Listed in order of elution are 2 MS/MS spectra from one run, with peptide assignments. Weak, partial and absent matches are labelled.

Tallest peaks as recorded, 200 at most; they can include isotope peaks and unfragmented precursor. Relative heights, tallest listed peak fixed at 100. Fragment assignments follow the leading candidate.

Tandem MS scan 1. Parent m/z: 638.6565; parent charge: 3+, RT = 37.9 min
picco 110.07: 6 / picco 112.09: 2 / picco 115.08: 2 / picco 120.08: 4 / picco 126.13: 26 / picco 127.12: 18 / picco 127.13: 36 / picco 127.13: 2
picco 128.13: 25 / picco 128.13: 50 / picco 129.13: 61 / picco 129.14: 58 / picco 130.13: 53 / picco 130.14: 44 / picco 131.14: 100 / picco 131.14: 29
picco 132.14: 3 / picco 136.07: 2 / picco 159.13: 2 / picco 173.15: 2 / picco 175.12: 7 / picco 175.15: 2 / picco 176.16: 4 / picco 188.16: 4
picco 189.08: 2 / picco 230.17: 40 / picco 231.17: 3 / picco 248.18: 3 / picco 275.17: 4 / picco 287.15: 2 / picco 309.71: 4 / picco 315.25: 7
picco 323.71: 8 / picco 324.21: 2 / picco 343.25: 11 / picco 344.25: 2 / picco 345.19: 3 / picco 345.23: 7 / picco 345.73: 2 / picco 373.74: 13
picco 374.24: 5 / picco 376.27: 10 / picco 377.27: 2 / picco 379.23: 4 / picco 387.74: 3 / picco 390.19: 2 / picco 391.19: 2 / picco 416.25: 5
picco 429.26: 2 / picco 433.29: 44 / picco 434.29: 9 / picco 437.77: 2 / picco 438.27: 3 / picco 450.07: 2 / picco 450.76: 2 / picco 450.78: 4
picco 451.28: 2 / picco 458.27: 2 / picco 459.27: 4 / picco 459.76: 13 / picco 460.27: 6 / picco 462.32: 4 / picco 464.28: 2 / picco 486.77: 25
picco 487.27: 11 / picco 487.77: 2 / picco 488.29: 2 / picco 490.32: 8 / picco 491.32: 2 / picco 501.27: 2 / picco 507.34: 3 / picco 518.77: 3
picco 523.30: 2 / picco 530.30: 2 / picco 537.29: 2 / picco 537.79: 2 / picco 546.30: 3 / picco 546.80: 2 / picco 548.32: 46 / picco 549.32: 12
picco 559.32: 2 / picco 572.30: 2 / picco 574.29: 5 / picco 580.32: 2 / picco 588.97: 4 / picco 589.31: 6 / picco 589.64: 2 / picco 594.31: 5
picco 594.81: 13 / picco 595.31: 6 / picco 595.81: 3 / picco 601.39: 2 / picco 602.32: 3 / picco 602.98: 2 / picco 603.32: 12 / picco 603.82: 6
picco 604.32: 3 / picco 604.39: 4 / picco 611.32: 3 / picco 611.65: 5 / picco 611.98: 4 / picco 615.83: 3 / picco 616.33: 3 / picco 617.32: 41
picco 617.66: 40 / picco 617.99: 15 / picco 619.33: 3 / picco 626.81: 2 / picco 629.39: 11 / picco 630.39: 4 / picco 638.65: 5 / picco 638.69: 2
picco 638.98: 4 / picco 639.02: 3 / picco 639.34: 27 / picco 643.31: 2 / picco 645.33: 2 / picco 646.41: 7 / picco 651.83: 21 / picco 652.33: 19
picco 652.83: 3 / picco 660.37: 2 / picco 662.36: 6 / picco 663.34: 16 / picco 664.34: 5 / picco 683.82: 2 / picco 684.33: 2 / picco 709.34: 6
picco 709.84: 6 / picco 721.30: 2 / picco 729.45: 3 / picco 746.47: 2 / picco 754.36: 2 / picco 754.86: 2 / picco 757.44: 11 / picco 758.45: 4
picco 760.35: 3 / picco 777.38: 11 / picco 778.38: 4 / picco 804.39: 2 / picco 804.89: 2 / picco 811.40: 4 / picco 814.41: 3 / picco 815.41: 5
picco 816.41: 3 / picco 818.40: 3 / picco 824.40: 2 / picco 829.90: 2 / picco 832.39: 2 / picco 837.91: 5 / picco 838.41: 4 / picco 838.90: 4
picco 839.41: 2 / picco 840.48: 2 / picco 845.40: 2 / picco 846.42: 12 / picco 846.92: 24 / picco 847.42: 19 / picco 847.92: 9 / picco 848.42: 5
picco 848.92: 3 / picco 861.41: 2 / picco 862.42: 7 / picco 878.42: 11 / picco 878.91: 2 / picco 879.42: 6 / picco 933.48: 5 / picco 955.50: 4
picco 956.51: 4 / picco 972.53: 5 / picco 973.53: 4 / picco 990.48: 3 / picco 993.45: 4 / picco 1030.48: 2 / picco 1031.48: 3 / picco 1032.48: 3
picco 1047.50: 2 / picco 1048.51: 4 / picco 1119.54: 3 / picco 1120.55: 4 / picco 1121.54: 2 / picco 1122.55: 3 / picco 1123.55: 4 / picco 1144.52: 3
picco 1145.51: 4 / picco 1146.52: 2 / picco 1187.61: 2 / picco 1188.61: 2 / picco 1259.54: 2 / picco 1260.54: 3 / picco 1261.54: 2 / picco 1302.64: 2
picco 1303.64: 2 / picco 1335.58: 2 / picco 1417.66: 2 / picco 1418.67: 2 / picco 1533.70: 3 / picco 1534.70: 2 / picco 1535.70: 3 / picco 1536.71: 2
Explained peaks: y1 +K[TMT6plex] (376.27), y2 +G (433.29), y3 +D (548.32), y4 +N (662.36), y5 +N[Deamidated] (777.38), y6 +T (878.42), y7 +D (993.45), b1 +[TMT6plex]-I (343.25), b2 +F (490.32), b3 +R (646.41), b3^2 (323.71), b4^2 +Q (387.74), b6^2 +M[Oxidation]D (518.77), b8^2 +TN[Deamidated] (626.81), b9^2 +N (683.82), y3-18 (530.30), y4-17 (645.33), y5-17 (760.35), y6-17 (861.41), b3-17 (629.39), b4-17 (757.44), b4-17^2 (379.23), b6-64 (972.53), b7-17 (1120.55), b9-64 (1302.64), b10-64 (1417.66), a1 (315.25), a2 (462.32), precursor-64^3 (617.32), precursor^3 (638.65), imm(R-17) (112.09), imm(F) (120.08), whole tag (230.17), reporter ion (126.13), reporter ion (127.12), reporter ion (127.13), reporter ion (127.13), reporter ion (128.13), reporter ion (128.13), reporter ion (129.13), reporter ion (129.14), reporter ion (130.13), reporter ion (130.14), reporter ion (131.14), reporter ion (131.14), reporter ion iso1 (132.14), whole tag iso1 (231.17), b3^2 iso1 (324.21), b1 iso1 (344.25), y1 iso1 (377.27), y2 iso1 (434.29), b2 iso1 (491.32), y3 iso1 (549.32), precursor-64^3 iso1 (617.66), precursor-64^3 iso2 (617.99), b3-17 iso1 (630.39), precursor^3 iso1 (638.98), b9^2 iso1 (684.33), b4-17 iso1 (758.45), y5 iso1 (778.38), y6 iso1 (879.42), b6-64 iso1 (973.53), b7-17 iso1 (1121.54), b9-64 iso1 (1303.64), b10-64 iso1 (1418.67)
Putative peptide: [TMT6plex]-IFRQM[Oxidation]DTN[Deamidated]NDGK[TMT6plex] (tentative, 50%) or [TMT6plex]-IFRQM[Oxidation]DTNN[Deamidated]DGK[TMT6plex] (tentative, 45%)
The fragments leave the site open.

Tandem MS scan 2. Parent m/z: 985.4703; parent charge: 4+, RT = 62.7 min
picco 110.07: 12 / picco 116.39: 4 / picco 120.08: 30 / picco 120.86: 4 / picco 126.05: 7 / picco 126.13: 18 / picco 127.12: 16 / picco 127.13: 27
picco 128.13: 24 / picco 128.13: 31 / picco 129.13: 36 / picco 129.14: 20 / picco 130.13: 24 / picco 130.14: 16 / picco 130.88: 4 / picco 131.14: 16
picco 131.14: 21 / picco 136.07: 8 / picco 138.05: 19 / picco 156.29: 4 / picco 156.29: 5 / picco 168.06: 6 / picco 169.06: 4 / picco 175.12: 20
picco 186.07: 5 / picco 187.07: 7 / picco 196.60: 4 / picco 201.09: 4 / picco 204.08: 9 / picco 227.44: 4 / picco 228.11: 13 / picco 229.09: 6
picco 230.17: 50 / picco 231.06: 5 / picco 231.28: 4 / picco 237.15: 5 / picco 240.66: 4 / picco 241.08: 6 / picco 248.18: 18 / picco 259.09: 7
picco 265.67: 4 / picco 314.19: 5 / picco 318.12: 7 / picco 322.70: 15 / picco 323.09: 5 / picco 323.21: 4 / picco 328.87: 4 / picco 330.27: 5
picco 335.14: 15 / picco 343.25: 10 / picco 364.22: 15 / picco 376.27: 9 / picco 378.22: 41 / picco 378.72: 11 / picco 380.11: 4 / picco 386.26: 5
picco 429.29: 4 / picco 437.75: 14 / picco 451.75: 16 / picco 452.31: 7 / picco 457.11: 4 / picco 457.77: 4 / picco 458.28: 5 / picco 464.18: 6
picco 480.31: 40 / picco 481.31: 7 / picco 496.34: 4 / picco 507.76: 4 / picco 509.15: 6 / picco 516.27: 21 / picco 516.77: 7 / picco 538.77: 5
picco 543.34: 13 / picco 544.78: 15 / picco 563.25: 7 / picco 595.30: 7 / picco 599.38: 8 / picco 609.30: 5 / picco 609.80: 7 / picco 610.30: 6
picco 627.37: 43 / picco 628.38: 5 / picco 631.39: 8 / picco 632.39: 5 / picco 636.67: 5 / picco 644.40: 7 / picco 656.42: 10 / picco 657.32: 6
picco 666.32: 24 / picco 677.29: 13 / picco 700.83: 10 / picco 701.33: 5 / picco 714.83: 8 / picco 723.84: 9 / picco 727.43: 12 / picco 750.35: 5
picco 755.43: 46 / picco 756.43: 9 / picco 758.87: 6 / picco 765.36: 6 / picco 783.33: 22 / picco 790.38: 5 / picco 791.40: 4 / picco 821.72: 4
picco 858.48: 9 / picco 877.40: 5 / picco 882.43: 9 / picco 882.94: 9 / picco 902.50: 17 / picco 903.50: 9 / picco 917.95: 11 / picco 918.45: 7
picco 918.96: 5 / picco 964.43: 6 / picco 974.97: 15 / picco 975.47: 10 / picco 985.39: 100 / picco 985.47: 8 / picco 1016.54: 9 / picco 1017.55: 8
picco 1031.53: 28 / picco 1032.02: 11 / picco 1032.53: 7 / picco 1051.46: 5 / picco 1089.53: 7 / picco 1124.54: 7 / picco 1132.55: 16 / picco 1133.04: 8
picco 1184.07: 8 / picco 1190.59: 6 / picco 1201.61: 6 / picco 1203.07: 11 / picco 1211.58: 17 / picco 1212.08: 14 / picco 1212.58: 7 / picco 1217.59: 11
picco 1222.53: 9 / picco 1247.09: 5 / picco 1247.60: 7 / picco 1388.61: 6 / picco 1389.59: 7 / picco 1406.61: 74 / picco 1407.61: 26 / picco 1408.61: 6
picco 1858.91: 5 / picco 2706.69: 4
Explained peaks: y1 +R (175.12), y2 +C[Carbamidomethyl] (335.14), y3 +E (464.18), y4 +V (563.25), y5 +N (677.29), y6 +L (790.38), y7 +S (877.40), y8 +S (964.43), y9 +S (1051.46), y11 +GN (1222.53), y13 +PS (1406.61), y14^2 +K[TMT6plex] (882.43), y15^2 +A (917.95), y16^2 +N (974.97), y19^2 +SDL (1132.55), y21^2 +GT (1211.58), y22^2 +A (1247.09), b1 +[TMT6plex]-L (343.25), b2 +H (480.31), b2^2 (240.66), b3 +F (627.37), b3^2 (314.19), b4 +Q (755.43), b4^2 (378.22), b5 +F (902.50), b5^2 (451.75), b6 +E (1031.53), b6^2 (516.27), b7^2 +G (544.78), b8 +E (1217.59), b8^2 (609.30), b9^2 +N (666.32), b11^2 +NA (758.87), y2-17 (318.12), y13-18 (1388.61), y13-17 (1389.59), y21-17^2 (1203.07), b6-17^2 (507.76), b9-18^2 (657.32), b10-17^2 (714.83), b11-17^2 (750.35), a2 (452.31), a3 (599.38), a4 (727.43), EG-18 internal (169.06), EG internal (187.07), NN-28 internal (201.09), NN internal (229.09), AK[TMT6plex] internal (429.29), NAK[TMT6plex] internal (543.34), LNAK[TMT6plex] internal (656.42), imm(H) (110.07), imm(F) (120.08), whole tag (230.17), reporter ion (126.13), reporter ion (127.12), reporter ion (127.13), reporter ion (128.13), reporter ion (128.13), reporter ion (129.13), reporter ion (129.14), reporter ion (130.13), reporter ion (130.14), reporter ion (131.14), reporter ion (131.14), b4^2 iso1 (378.72), b2 iso1 (481.31), b6^2 iso1 (516.77), b8^2 iso1 (609.80), b8^2 iso2 (610.30), b3 iso1 (628.38), b4 iso1 (756.43), y14^2 iso1 (882.94), b5 iso1 (903.50), y15^2 iso1 (918.45), y15^2 iso2 (918.96), y16^2 iso1 (975.47), b6 iso1 (1032.53), y19^2 iso1 (1133.04), y21^2 iso1 (1212.08), y21^2 iso2 (1212.58), y22^2 iso1 (1247.60), y13 iso1 (1407.61), y13 iso2 (1408.61)
Putative peptide: [TMT6plex]-LHFQFEGENNAGTSDLNAK[TMT6plex]PSGNSSSLNVEC[Carbamidomethyl]R as its M+1 isotope (good, 90%) or [TMT6plex]-LHFQFEGENN[Deamidated]AGTSDLNAK[TMT6plex]PSGNSSSLNVEC[Carbamidomethyl]R (speculative, 5%)
The extra dalton could be deamidation or an isotope peak.
Elemental formula: C160[13C]8H263N47[15N]2O58S
Bonds covered: 26 of 31
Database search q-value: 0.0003
Protein match: Poly(ADP-ribose) glycohydrolase (Parg, O88622)
Residues: 360-391
Taxon: Mus musculus

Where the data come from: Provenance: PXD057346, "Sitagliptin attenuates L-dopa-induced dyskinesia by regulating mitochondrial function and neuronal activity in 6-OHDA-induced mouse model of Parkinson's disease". The sample under study is from Mus musculus. The sample: run type: fraction series; material: striatum; mixed conditions: vehicle + L-dopa and sitagliptin + L-dopa; fraction: fraction 01. The protease here was trypsin. The measurements used Orbitrap Exploris 240 as the mass spectrometer and HCD for fragmentation.